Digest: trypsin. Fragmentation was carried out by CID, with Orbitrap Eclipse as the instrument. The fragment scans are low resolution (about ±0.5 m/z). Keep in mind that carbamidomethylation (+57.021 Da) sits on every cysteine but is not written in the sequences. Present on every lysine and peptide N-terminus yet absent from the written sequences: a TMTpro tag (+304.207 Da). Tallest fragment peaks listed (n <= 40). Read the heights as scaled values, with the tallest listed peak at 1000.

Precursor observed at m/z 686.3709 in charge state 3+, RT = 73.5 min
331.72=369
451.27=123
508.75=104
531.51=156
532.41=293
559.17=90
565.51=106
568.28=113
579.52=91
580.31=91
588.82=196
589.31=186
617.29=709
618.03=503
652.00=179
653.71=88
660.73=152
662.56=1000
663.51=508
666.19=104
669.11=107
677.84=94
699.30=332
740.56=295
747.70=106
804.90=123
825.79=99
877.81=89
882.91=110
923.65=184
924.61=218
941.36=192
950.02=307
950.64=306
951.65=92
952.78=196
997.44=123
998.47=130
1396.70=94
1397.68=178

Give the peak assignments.
451.27 [y1]; 579.52 [y2]; 997.44 [y6]; 568.28 [y7²⁺]; 923.65 [b6]; 617.29 [b9²⁺]

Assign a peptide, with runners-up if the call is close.
FTVSALHGDMDQK (almost certain)

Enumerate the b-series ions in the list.
b6 and b9.

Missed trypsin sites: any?
No site was missed.

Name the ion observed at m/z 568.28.
The peak at m/z 568.28 is assigned to y7²⁺, which represents the last 7 residues (HGDMDQK), charge 2+.